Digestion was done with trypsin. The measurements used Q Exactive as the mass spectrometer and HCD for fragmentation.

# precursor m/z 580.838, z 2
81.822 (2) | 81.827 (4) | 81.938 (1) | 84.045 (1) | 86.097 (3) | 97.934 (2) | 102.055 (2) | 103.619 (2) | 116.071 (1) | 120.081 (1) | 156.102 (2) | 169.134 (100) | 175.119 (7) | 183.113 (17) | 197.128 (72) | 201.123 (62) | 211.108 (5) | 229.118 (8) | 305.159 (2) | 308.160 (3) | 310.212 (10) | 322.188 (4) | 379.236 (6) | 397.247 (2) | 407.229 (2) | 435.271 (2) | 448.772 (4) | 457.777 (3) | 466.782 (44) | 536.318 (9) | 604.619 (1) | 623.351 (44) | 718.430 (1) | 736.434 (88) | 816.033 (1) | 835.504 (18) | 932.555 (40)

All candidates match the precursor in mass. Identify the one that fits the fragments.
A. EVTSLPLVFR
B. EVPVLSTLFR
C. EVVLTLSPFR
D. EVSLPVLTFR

B; EVPVLSTLFR. Matched ions (b and y): 5 for A, 10 for B, 5 for C and 6 for D.

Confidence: 99%
Annotation: y1 (175.119), y2 (322.188), y3 (435.271), y4 (536.318), y5 (623.351), y6 (736.434), y7 (835.504), y8 (932.555), y8^2+ (466.782), b2 (229.118), y2-NH3 (305.159), y6-H2O (718.430), y8-H2O^2+ (457.777), b2-H2O (211.108), b3-H2O (308.160), b4-H2O (407.229), a1 (102.055), a2 (201.123), int. VP-CO (169.134), int. VP (197.128), int. PVL (310.212), int. PVLS (397.247), immonium E-H2O (84.045), immonium L/I (86.097), immonium F (120.081)